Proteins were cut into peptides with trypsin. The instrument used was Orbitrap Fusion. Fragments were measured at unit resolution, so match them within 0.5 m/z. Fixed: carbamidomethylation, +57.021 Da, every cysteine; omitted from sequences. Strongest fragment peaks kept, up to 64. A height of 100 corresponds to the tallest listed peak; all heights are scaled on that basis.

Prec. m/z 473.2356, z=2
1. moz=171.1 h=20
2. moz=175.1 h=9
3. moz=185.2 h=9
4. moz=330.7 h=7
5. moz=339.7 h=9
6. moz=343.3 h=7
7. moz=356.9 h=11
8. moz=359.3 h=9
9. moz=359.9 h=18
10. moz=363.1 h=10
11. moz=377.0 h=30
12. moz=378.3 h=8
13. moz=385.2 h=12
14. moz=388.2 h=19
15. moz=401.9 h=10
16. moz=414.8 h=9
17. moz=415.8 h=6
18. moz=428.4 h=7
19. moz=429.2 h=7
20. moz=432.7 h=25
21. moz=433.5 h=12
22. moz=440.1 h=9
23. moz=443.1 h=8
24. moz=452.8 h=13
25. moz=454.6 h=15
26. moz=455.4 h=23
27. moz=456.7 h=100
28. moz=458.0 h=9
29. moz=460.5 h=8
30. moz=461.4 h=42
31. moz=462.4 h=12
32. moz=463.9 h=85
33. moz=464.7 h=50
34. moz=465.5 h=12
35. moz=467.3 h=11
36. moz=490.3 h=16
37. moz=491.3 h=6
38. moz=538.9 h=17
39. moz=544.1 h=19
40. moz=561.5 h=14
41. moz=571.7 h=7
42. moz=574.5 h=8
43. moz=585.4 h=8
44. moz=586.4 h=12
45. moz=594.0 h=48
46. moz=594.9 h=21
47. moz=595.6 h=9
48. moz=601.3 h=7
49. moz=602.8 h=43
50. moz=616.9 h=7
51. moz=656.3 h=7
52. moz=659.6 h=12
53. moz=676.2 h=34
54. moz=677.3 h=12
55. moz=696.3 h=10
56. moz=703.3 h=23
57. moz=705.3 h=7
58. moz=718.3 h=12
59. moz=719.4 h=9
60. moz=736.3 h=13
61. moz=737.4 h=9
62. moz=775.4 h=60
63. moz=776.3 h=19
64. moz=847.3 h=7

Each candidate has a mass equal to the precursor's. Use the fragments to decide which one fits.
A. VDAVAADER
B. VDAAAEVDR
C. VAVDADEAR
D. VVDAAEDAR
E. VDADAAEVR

Result: C, VAVDADEAR. Count the b and y ions that match: 6 for A, 5 for B, 10 for C, 6 for D and 2 for E.

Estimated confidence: 99%
Annotated peaks: b2+ 171.1; y1+ 175.1; b4+ 385.2; y7++ 388.2; a5+ 428.4; prec-H2O++ 463.9; y4+ 490.3; y4+ M+1 491.3; y5+ 561.5; y6+ 676.2; y6+ M+1 677.3; y7+ 775.4; y7+ M+1 776.3